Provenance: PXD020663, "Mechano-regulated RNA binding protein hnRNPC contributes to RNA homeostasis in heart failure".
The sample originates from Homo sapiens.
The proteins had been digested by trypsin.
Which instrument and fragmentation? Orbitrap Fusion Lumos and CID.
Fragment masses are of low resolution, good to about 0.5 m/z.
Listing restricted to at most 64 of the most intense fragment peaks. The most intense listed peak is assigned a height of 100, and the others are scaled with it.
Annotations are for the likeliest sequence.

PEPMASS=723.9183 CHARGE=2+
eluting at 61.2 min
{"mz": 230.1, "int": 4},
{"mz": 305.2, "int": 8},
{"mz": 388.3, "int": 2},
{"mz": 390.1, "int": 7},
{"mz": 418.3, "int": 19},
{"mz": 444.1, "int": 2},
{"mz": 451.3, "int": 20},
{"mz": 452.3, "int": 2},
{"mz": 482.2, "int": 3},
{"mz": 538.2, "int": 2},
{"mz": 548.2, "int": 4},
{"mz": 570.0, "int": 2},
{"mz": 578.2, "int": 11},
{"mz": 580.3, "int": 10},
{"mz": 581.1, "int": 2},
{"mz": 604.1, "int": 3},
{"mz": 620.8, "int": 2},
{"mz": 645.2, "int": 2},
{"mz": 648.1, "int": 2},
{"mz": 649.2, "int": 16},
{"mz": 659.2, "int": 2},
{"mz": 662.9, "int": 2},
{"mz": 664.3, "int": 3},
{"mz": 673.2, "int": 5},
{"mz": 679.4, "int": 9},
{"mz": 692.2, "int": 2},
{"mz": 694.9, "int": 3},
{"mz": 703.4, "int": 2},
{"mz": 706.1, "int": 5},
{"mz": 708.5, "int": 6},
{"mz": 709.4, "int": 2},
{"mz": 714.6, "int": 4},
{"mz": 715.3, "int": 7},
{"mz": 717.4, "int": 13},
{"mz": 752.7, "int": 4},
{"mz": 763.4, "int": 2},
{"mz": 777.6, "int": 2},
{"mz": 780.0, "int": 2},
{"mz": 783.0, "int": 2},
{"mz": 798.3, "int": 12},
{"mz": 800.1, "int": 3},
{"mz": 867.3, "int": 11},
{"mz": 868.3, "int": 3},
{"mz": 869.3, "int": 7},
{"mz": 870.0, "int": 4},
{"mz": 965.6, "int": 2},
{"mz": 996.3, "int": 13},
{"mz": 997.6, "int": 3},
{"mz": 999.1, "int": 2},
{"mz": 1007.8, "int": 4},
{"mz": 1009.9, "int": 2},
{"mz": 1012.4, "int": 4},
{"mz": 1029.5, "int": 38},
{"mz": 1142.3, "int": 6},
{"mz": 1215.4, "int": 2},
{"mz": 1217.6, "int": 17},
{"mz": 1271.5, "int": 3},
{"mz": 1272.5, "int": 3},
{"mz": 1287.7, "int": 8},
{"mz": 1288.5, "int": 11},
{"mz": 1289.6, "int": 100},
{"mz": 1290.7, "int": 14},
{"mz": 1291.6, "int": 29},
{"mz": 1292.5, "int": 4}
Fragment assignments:
451.3 y1 +K[TMTpro]
580.3 y2 +E
798.3 y4 +AF
869.3 y5 +A
1029.5 y6 +C[Carbamidomethyl]
418.3 b1 +[TMTpro]-L
578.2 b2 +C[Carbamidomethyl]
649.2 b3 +A
867.3 b5 +AF
996.3 b6 +E
1012.4 y6-NH3
390.1 a1
692.2 a4
452.3 y1 iso1
581.1 y2 iso1
868.3 b5 iso1
First choice: [TMTpro]-LC[Carbamidomethyl]AAFEK[TMTpro] (95%)
Formula: C53[13C]14H109N11[15N]4O17S | Intensity explained: 35% | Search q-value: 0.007 | Taxon: Homo sapiens | Stretches of unproven order: A4-F5